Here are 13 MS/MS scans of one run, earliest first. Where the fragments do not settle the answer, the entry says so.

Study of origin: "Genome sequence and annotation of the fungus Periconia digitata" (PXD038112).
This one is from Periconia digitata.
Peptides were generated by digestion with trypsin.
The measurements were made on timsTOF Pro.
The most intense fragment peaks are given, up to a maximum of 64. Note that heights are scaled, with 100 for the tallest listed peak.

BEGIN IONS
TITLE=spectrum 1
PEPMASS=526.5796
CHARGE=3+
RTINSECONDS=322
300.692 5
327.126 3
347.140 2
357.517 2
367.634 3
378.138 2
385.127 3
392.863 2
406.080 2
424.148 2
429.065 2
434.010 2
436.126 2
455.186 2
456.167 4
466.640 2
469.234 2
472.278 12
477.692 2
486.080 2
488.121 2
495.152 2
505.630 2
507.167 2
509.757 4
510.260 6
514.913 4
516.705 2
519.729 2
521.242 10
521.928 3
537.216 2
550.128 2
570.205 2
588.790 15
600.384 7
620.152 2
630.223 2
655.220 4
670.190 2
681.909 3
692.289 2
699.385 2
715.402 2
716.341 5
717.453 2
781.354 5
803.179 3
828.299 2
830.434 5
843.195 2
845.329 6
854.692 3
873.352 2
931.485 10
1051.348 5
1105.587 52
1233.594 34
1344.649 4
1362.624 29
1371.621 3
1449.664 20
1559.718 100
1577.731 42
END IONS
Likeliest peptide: QSEGASSTDDKPLSR
Confidence: secure
Next best: none
Species: Periconia digitata
Stretches of unproven order: A5-S6, S7-T8, P12-R15
Explained peaks: 1577.731 (precursor+), 1233.594 (y12+), 1362.624 (y13+), 1449.664 (y14+), 588.790 (y11++), 472.278 (y4+), 830.434 (y7+), 300.692 (y5++), 456.167 (b5-NH3+), 509.757 (y9++), 385.127 (b4-NH3+), 327.126 (b3-H2O+), 715.402 (y6+), 455.186 (b5-H2O+)

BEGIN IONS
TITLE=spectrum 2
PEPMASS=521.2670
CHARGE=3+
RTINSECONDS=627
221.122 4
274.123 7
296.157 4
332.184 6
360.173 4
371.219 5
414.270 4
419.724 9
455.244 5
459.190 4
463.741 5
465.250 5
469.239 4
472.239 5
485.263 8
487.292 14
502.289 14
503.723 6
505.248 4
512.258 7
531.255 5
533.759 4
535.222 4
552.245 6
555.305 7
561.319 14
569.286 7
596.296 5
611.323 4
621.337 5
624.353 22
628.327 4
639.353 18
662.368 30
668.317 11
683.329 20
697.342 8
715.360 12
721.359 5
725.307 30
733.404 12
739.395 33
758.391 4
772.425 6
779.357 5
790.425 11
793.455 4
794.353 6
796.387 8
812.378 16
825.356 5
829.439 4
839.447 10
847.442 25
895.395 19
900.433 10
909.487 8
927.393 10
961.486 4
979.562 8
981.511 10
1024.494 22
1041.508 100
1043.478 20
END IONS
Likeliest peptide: KEIAEGSGGATAETIK
Confidence: probable
Next best: none
Species: Periconia digitata
Stretches of unproven order: K1-I3, A4-G6, A12-K16
Explained peaks: 662.368 (y6+), 847.442 (y9+), 812.378 (b9-NH3+), 561.319 (y5+), 733.404 (y7+), 715.360 (b7+), 790.425 (y8+), 900.433 (b10+), 697.342 (b7-H2O+), 772.425 (y8-H2O+), 596.296 (y13++), 628.327 (b6+), 829.439 (y9-H2O+)

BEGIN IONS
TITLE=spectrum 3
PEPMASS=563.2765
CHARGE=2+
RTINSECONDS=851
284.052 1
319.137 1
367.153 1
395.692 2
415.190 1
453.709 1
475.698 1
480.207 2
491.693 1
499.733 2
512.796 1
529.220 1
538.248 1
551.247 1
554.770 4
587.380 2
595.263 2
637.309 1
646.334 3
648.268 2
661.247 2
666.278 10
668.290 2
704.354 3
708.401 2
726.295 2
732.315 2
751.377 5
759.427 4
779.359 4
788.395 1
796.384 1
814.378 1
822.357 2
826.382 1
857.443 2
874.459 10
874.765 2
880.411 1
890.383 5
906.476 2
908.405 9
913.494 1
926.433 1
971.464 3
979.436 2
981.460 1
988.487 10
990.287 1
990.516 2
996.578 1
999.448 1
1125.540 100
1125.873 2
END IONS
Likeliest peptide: HNDLADLEAK
Confidence: secure
Next best: none
Species: Periconia digitata
Stretches of unproven order: none
Explained peaks: 1125.540 (precursor+), 666.278 (b6+), 874.459 (y8+), 988.487 (y9+), 908.405 (b8+), 890.383 (b8-H2O+), 554.770 (precursor-NH3++), 779.359 (b7+), 759.427 (y7+), 971.464 (y9-NH3+), 646.334 (y6+), 480.207 (b4+), 979.436 (b9+), 648.268 (b6-H2O+), 551.247 (b5+), 880.411 (a8+)

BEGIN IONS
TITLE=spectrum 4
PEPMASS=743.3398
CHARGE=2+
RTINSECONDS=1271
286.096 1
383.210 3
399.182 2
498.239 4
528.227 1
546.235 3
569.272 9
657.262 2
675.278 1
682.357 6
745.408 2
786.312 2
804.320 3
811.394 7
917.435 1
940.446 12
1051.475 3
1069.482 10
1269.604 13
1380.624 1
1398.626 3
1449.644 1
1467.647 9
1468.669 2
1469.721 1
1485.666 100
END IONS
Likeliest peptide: SESLEEELADAHR
Confidence: secure
Next best: none
Species: Periconia digitata
Stretches of unproven order: S3-L4, A11-R13
Explained peaks: 1485.666 (precursor+), 1269.604 (y11+), 940.446 (y8+), 1069.482 (y9+), 569.272 (y5+), 811.394 (y7+), 682.357 (y6+), 498.239 (y4+), 804.320 (b7+), 1398.626 (y12+), 383.210 (y3+), 1051.475 (y9-H2O+), 546.235 (b5+), 786.312 (b7-H2O+), 399.182 (b4-H2O+), 657.262 (b6-H2O+), 1380.624 (y12-H2O+), 675.278 (b6+), 286.096 (b3-H2O+), 528.227 (b5-H2O+)

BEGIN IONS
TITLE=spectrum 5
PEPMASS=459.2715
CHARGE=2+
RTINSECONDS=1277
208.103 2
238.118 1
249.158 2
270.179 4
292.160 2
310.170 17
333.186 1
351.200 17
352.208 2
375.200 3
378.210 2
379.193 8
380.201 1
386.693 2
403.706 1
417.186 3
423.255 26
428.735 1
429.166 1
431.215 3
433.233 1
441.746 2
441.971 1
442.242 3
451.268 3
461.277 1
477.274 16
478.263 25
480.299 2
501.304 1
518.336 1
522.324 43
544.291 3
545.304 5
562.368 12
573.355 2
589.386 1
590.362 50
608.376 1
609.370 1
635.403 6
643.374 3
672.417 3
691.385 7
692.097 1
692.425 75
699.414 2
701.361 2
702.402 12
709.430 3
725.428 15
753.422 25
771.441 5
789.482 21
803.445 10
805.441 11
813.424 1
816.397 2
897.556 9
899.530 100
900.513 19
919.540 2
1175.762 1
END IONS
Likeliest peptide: QPGLVLYK
Confidence: secure
Next best: none
Species: Periconia digitata
Stretches of unproven order: none
Explained peaks: 692.425 (y6+), 590.362 (b6-H2O+), 522.324 (y4+), 423.255 (y3+), 478.263 (b5-NH3+), 753.422 (b7-H2O+), 789.482 (y7+), 310.170 (y2+), 477.274 (b5-H2O+), 379.193 (b4-NH3+), 635.403 (y5+), 771.441 (b7+), 270.179 (int GLV), 643.374 (int PGLVLY), 378.210 (b4-H2O+), 292.160 (y2-H2O+), 208.103 (b2-H2O+), 608.376 (b6+)

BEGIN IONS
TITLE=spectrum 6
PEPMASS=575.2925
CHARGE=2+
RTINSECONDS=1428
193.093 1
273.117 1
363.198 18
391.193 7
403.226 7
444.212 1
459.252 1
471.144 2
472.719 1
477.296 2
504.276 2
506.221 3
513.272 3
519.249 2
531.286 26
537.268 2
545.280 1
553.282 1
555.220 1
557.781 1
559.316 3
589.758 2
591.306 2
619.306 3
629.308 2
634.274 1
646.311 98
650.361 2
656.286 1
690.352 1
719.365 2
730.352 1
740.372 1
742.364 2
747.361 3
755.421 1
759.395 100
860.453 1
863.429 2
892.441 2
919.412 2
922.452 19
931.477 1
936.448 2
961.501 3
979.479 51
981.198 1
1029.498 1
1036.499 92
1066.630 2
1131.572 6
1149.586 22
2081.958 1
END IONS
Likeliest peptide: LGGYIDQIDR
Confidence: secure
Next best: none
Species: Periconia digitata
Stretches of unproven order: D9-R10
Explained peaks: 759.395 (y6+), 646.311 (y5+), 1036.499 (y9+), 979.479 (y8+), 531.286 (y4+), 1149.586 (precursor+), 922.452 (y7+), 363.198 (a4+), 391.193 (b4+), 403.226 (y3+), 619.306 (b6+), 747.361 (b7+), 513.272 (y4-H2O+), 719.365 (a7+), 591.306 (a6+), 504.276 (b5+), 742.364 (y6-NH3+), 860.453 (b8+), 273.117 (y2-NH3+)

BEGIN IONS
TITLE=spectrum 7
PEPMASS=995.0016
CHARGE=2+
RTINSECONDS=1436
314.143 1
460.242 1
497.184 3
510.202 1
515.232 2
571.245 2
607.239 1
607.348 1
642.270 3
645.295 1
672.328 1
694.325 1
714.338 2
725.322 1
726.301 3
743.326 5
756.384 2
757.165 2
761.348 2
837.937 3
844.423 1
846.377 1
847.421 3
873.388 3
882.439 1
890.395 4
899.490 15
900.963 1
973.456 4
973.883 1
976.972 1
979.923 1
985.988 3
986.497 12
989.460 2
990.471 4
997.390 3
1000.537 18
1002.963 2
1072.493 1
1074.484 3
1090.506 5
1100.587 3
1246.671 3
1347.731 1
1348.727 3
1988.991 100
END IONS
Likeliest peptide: ENAQAGATFVTPTNGNAVVK
Confidence: probable
Next best: none
Species: Periconia digitata
Stretches of unproven order: E1-A3, Q4-G6, P12-K20
Explained peaks: 1988.991 (precursor+), 1000.537 (y10+), 899.490 (y9+), 986.497 (precursor-NH3++), 743.326 (b8+), 1090.506 (b11+), 890.395 (b9+), 1246.671 (y12+), 985.988 (precursor-H2O++), 837.937 (y17++), 726.301 (b8-NH3+), 989.460 (b10+), 571.245 (b6+), 314.143 (int NAQ), 1347.731 (y13+), 1072.493 (b11-H2O+), 725.322 (b8-H2O+)

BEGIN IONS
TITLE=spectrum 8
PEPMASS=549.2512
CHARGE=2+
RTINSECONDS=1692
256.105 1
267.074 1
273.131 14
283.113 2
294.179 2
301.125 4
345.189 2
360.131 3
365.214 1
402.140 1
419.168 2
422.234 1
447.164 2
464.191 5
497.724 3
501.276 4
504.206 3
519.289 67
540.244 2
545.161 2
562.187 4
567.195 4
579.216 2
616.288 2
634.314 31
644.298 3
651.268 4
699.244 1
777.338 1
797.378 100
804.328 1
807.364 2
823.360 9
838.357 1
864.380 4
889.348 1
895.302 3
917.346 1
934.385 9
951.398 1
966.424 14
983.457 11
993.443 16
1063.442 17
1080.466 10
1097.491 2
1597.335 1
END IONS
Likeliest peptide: NWYDPGAFK
Confidence: secure
Next best: none
Species: Periconia digitata
Stretches of unproven order: none
Explained peaks: 797.378 (y7+), 519.289 (y5+), 634.314 (y6+), 273.131 (a2+), 966.424 (y8-NH3+), 983.457 (y8+), 464.191 (b3+), 301.125 (b2+), 562.187 (b4-NH3+), 294.179 (y2+), 579.216 (b4+), 283.113 (b2-H2O+), 540.244 (precursor-H2O++), 1097.491 (precursor+), 447.164 (b3-NH3+), 365.214 (y3+), 951.398 (b8+), 422.234 (y4+), 804.328 (b7+)

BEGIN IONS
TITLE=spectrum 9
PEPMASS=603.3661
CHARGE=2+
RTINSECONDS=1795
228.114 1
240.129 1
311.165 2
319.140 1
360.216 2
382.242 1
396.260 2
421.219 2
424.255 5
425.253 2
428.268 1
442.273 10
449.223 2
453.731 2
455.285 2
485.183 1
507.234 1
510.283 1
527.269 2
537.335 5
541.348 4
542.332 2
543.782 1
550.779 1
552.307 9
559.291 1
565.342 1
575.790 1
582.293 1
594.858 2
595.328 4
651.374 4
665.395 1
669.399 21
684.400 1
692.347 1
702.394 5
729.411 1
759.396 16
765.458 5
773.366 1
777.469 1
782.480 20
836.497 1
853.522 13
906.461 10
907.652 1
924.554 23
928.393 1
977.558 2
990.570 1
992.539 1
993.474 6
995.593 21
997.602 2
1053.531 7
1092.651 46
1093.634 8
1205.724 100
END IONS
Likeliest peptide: IPAAALQVPIGR
Confidence: secure
Next best: none
Species: Periconia digitata
Stretches of unproven order: P9-R12
Explained peaks: 1205.724 (precursor+), 1092.651 (y11+), 924.554 (y9+), 995.593 (y10+), 669.399 (y6+), 782.480 (y7+), 853.522 (y8+), 442.273 (y4+), 552.307 (int PAAALQ), 765.458 (y7-NH3+), 537.335 (b6+), 424.255 (b5+), 541.348 (y5+), 425.253 (y4-NH3+), 396.260 (a5+), 594.858 (precursor-NH3++), 836.497 (y8-NH3+), 665.395 (b7+)

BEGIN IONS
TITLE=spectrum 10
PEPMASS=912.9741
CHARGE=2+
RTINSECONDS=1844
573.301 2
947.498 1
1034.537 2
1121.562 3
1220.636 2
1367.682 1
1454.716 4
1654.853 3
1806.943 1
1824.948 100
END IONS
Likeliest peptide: GLSISFVSSTEDKDVLK
Confidence: probable
Next best: none
Species: Periconia digitata
Stretches of unproven order: G1-L2, S3-I4, T10-K17
Explained peaks: 1824.948 (precursor+), 1454.716 (y13+), 1121.562 (y10+), 1654.853 (y15+), 1220.636 (y11+), 1034.537 (y9+), 1367.682 (y12+), 947.498 (y8+)

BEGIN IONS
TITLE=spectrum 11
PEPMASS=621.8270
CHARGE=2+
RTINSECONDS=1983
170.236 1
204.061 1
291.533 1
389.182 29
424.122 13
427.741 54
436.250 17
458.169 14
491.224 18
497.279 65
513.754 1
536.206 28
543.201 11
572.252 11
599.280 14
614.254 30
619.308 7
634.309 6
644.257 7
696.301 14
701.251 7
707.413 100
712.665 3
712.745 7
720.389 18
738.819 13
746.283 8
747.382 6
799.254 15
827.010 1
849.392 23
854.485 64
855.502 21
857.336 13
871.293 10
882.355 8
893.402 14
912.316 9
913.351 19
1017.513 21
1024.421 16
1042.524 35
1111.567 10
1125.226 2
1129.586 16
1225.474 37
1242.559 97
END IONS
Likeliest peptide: LSGMFPLPGAPR
Confidence: probable
Next best: none
Species: Periconia digitata
Stretches of unproven order: G3-M4, P6-L7, P8-R12
Explained peaks: 707.413 (y7+), 497.279 (y5+), 854.485 (y8+), 427.741 (y8++), 1042.524 (y10+), 389.182 (b4+), 436.250 (int PLPGA), 1129.586 (y11+), 1111.567 (y11-H2O+)

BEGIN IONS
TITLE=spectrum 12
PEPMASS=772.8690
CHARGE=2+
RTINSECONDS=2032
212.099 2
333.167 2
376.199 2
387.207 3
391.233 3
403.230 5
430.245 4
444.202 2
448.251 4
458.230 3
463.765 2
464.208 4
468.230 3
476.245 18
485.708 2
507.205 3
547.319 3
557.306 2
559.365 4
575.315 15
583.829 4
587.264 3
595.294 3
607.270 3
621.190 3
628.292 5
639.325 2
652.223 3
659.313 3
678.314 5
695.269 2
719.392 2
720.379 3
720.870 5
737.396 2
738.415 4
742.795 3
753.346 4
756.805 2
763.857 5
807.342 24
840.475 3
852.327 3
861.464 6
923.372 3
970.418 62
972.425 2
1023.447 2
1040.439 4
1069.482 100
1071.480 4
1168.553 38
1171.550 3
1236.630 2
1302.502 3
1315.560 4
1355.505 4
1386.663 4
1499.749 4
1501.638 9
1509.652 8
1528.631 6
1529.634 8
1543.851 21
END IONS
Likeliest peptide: GTAFVVYEDVMDAK
Confidence: probable
Next best: none
Species: Periconia digitata
Stretches of unproven order: G1-T2, A3-F4, D9-K14
Explained peaks: 1069.482 (y9+), 970.418 (y8+), 1168.553 (y10+), 807.342 (y7+), 476.245 (b5+), 575.315 (b6+), 763.857 (precursor-H2O++), 678.314 (y6+), 448.251 (a5+), 1386.663 (y12+), 507.205 (int VYED), 547.319 (a6+), 720.379 (b7-H2O+), 557.306 (b6-H2O+), 212.099 (b3-H2O+), 485.708 (y8++)

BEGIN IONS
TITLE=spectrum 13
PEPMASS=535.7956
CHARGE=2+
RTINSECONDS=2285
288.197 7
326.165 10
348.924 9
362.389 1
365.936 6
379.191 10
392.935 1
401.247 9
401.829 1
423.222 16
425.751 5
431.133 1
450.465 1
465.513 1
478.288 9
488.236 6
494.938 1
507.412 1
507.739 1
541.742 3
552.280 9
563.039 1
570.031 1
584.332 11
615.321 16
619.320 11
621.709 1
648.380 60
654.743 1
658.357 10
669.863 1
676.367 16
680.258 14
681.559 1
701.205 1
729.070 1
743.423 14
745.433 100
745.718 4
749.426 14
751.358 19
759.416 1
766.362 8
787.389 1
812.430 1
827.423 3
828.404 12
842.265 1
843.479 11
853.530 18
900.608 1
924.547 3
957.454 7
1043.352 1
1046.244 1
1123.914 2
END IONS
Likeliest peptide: [Gln->pyro-Glu]-QITPLGGFVR
Confidence: outside chance
Next best: none
Explained peaks: 745.433 (y7+), 648.380 (y6+), 423.222 (b4+), 326.165 (b3+)